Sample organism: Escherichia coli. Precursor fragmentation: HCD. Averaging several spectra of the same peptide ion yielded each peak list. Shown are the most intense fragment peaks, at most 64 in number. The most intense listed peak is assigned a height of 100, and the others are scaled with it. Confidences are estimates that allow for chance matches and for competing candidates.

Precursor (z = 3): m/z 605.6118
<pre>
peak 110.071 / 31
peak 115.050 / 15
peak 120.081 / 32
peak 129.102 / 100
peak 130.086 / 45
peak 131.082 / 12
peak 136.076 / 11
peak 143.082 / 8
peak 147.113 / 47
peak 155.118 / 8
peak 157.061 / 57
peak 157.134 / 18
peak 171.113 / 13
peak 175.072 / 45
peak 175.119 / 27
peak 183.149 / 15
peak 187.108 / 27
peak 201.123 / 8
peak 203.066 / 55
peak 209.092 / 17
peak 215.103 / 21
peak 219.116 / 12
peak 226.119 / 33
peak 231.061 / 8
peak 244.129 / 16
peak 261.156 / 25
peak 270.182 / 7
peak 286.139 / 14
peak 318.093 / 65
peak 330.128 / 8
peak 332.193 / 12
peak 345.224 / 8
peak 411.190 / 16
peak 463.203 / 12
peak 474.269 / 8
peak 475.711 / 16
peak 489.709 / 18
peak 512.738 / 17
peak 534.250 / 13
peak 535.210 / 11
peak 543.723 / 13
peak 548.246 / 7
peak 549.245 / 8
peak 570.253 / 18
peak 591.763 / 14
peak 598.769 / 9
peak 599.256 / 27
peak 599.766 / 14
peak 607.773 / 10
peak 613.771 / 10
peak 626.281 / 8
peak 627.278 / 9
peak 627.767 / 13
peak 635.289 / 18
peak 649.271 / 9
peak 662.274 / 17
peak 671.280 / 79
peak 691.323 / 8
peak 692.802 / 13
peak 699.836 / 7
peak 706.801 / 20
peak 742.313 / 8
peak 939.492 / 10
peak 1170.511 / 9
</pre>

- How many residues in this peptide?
  17 residues long.

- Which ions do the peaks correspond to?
  129.102 -> y_1-H2O, 318.093 -> b_3, 203.066 -> b_2, 147.113 -> y_1, 130.086 -> y_1-NH3, 175.072 -> a_2, 120.081 -> Imm-F, 261.156 -> y_2, 244.129 -> y_2-NH3, 286.139 -> DVA internal, 332.193 -> y_3, 131.082 -> y_2++, 607.773 -> y_11++, 598.769 -> y_11-H2O++, 474.269 -> y_5, 330.128 -> DDV internal, 691.323 -> y_13-NH3++, 699.836 -> y_13++

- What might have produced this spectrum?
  {"SDDVALPLEFTDAAANK with a potassium ion in place of a proton (+37.956 Da) (unlocalised)": "99%"}

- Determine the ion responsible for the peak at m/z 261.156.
  At m/z 261.156 the ion is y_2, which denotes the last 2 residues (NK), charge 1+.

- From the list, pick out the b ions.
  b2 and b3.